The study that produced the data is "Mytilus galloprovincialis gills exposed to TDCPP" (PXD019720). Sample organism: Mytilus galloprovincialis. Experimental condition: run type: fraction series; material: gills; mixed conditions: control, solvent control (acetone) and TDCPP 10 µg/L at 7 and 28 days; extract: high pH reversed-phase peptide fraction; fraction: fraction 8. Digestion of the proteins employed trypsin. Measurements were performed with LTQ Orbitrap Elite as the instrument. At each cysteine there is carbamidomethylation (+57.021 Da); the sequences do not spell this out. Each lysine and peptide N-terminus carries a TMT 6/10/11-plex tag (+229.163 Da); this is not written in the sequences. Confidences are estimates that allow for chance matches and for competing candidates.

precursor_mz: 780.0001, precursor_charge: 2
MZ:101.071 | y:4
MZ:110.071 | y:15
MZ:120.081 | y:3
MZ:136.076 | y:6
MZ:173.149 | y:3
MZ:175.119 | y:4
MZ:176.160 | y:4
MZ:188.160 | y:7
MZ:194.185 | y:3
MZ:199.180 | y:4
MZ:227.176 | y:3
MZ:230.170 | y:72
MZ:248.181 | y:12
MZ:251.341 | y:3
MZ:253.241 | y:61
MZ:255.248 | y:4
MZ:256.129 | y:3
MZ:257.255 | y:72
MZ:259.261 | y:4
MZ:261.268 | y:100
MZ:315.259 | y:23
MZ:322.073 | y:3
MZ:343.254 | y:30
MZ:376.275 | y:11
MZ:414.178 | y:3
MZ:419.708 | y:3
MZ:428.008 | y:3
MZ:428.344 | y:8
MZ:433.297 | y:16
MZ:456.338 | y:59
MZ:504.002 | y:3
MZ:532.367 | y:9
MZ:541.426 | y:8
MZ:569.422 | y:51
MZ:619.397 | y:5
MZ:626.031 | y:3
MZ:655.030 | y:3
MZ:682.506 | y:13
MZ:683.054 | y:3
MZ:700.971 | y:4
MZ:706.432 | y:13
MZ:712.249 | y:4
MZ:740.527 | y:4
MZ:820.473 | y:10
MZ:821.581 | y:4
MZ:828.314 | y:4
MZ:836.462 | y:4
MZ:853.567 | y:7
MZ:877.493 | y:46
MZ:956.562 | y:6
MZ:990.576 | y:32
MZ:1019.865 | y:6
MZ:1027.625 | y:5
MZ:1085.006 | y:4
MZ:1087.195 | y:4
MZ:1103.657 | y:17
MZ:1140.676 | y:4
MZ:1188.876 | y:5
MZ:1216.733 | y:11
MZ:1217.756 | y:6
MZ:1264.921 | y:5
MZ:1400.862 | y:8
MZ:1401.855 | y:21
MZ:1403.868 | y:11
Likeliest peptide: LLIIGNSSVGK, 0.99
Modifications: only the fixed ones | Mass error: -0.2 ppm | Explained intensity: 51% | Bond coverage: 10 of 10 | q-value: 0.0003 | Precursor neutral mass: 1557.986 Da
Interpreted peaks:
MZ:101.071 | y:4 | ann:n/a
MZ:110.071 | y:15 | ann:n/a
MZ:120.081 | y:3 | ann:n/a
MZ:136.076 | y:6 | ann:n/a
MZ:173.149 | y:3 | ann:n/a
MZ:175.119 | y:4 | ann:n/a
MZ:176.160 | y:4 | ann:n/a
MZ:188.160 | y:7 | ann:n/a
MZ:194.185 | y:3 | ann:n/a
MZ:199.180 | y:4 | ann:internal LI-CO
MZ:227.176 | y:3 | ann:internal LI
MZ:230.170 | y:72 | ann:whole tag
MZ:248.181 | y:12 | ann:n/a
MZ:251.341 | y:3 | ann:n/a
MZ:253.241 | y:61 | ann:n/a
MZ:255.248 | y:4 | ann:n/a
MZ:256.129 | y:3 | ann:n/a
MZ:257.255 | y:72 | ann:n/a
MZ:259.261 | y:4 | ann:n/a
MZ:261.268 | y:100 | ann:n/a
MZ:315.259 | y:23 | ann:a1+
MZ:322.073 | y:3 | ann:n/a
MZ:343.254 | y:30 | ann:b1+
MZ:376.275 | y:11 | ann:y1+
MZ:414.178 | y:3 | ann:n/a
MZ:419.708 | y:3 | ann:n/a
MZ:428.008 | y:3 | ann:n/a
MZ:428.344 | y:8 | ann:a2+
MZ:433.297 | y:16 | ann:y2+
MZ:456.338 | y:59 | ann:b2+
MZ:504.002 | y:3 | ann:n/a
MZ:532.367 | y:9 | ann:y3+
MZ:541.426 | y:8 | ann:a3+
MZ:569.422 | y:51 | ann:b3+
MZ:619.397 | y:5 | ann:y4+
MZ:626.031 | y:3 | ann:n/a
MZ:655.030 | y:3 | ann:n/a
MZ:682.506 | y:13 | ann:b4+
MZ:683.054 | y:3 | ann:n/a
MZ:700.971 | y:4 | ann:n/a
MZ:706.432 | y:13 | ann:y5+
MZ:712.249 | y:4 | ann:n/a
MZ:740.527 | y:4 | ann:n/a
MZ:820.473 | y:10 | ann:y6+
MZ:821.581 | y:4 | ann:n/a
MZ:828.314 | y:4 | ann:n/a
MZ:836.462 | y:4 | ann:n/a
MZ:853.567 | y:7 | ann:b6+
MZ:877.493 | y:46 | ann:y7+
MZ:956.562 | y:6 | ann:n/a
MZ:990.576 | y:32 | ann:y8+
MZ:1019.865 | y:6 | ann:n/a
MZ:1027.625 | y:5 | ann:b8+
MZ:1085.006 | y:4 | ann:n/a
MZ:1087.195 | y:4 | ann:n/a
MZ:1103.657 | y:17 | ann:y9+
MZ:1140.676 | y:4 | ann:n/a
MZ:1188.876 | y:5 | ann:n/a
MZ:1216.733 | y:11 | ann:y10+
MZ:1217.756 | y:6 | ann:n/a
MZ:1264.921 | y:5 | ann:n/a
MZ:1400.862 | y:8 | ann:n/a
MZ:1401.855 | y:21 | ann:n/a
MZ:1403.868 | y:11 | ann:n/a